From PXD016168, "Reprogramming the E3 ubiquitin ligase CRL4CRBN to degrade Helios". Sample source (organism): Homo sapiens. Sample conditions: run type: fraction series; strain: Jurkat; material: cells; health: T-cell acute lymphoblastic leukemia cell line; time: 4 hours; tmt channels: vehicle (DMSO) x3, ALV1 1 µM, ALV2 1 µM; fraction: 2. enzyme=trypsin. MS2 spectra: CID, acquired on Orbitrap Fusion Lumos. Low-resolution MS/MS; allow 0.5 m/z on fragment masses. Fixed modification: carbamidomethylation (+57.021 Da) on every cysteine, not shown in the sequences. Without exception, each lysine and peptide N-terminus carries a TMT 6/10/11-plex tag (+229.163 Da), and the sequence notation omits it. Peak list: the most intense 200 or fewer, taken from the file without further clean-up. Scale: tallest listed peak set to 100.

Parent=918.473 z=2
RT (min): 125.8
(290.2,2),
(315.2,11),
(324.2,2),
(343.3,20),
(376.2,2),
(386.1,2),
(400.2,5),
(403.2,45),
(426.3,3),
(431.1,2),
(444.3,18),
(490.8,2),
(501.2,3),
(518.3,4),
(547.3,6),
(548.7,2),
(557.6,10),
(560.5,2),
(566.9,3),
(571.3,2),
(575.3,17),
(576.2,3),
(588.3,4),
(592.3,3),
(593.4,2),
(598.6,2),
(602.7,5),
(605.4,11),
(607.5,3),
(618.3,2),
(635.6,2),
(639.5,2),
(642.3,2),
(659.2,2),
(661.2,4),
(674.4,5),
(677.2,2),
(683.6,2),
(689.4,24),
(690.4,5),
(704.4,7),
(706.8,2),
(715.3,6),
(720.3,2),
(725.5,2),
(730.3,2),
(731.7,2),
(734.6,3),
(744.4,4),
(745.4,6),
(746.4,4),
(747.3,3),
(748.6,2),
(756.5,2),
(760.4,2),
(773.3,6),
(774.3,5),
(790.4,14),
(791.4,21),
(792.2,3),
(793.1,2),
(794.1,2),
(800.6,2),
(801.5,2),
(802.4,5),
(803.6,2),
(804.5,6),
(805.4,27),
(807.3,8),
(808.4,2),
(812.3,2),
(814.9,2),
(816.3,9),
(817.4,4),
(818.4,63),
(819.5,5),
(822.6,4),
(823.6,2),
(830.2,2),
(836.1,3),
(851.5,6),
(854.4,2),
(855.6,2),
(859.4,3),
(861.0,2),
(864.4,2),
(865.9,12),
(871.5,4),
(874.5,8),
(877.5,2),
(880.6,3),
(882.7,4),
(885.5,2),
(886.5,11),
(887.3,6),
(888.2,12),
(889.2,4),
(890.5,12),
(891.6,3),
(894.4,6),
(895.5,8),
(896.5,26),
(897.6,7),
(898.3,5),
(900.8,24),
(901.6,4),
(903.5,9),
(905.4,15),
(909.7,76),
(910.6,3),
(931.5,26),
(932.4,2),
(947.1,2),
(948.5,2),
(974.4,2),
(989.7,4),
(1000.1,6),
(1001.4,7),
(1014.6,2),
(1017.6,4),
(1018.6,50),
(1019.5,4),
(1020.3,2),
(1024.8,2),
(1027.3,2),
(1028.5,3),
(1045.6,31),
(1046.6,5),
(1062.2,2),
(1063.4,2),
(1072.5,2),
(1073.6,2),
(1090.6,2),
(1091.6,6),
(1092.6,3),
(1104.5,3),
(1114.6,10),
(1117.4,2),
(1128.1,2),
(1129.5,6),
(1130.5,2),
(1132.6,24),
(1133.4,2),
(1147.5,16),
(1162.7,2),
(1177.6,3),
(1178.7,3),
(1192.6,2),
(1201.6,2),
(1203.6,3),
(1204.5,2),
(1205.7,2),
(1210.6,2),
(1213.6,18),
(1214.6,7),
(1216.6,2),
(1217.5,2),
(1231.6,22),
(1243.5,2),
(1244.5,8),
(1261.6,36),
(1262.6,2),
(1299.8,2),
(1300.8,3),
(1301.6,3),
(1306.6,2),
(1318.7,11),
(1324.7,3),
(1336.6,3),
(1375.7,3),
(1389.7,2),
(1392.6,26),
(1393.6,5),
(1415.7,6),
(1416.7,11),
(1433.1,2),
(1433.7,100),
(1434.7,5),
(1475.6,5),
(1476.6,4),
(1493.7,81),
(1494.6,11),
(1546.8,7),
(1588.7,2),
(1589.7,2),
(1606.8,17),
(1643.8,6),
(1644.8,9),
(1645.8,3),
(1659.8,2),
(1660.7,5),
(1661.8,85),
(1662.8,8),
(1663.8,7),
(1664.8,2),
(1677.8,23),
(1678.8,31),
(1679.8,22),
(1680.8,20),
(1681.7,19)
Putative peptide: LTMNELNSVSDLDR
Assignment confidence: 99%
Bond coverage: 13 of 13; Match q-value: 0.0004; Species: Homo sapiens; Observed mass: 1834.931 Da
Marked peaks:
ion	m/z
y2	290.2
y3	403.2
y4	518.3
y5	605.4
y6	704.4
y7	791.4
y8	905.4
y9	1018.6
y10	1147.5
y11	1261.6
y12	1392.6
y13	1493.7
b1	343.3
b2	444.3
b3	575.3
b4	689.4
b5	818.4
b6	931.5
b7	1045.6
b8	1132.6
b9	1231.6
b10	1318.7
b11	1433.7
b12	1546.8
b13	1661.8
y7-H2O	773.3
y11-NH3	1244.5
b2-H2O	426.3
b7-NH3	1028.5
b8-H2O	1114.6
b9-H2O	1213.6
b11-H2O	1415.7
b11-NH3	1416.7
b13-H2O	1643.8
b13-NH3	1644.8
a1	315.2
a3	547.3
a5	790.4
a6	903.5
prec-H2O++	909.7
b3 isotope	576.2
b4 isotope	690.4
y7 isotope	792.2
b5 isotope	819.5
b6 isotope	932.4
y9 isotope	1019.5
b7 isotope	1046.6
b8 isotope	1133.4
y11 isotope	1262.6
y12 isotope	1393.6
b11 isotope	1434.7
y13 isotope	1494.6
b13-NH3 isotope	1645.8
b13 isotope	1662.8